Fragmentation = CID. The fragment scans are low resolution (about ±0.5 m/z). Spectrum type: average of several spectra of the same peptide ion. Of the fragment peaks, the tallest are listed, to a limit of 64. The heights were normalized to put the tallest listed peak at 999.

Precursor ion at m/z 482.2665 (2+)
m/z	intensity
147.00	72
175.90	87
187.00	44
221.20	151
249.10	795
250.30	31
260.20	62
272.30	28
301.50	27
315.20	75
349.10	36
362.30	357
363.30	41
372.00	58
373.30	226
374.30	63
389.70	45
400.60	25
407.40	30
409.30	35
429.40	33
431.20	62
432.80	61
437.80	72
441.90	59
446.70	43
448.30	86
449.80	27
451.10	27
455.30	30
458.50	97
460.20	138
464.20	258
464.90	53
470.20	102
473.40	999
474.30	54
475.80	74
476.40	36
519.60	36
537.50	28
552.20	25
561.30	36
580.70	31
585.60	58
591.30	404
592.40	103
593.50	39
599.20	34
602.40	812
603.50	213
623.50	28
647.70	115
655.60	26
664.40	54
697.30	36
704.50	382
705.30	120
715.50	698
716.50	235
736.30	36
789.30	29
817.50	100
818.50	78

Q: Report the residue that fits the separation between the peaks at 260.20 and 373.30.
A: The residue mass of leucine or isoleucine (L/I) is 113.08, which matches the gap of 113.10.

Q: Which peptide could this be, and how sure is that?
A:
#1 Q[Gln->pyro-Glu]HLNDLLK (confidence 98%)

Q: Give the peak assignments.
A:
221.20 → a2
249.10 → b2
260.20 → y2
362.30 → b3
363.30 → b3 M+1
373.30 → y3
374.30 → y3 M+1
448.30 → a4
473.40 → p-H2O++
476.40 → b4
591.30 → b5
592.40 → b5 M+1
602.40 → y5
603.50 → y5 M+1
704.50 → b6
715.50 → y6
716.50 → y6 M+1
817.50 → b7

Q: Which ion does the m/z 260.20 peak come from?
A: The peak at m/z 260.20 is y2: the last 2 residues (LK), charge 1+.

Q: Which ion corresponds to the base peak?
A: m/z 473.40, ion p-H2O++, the whole peptide after loss of water.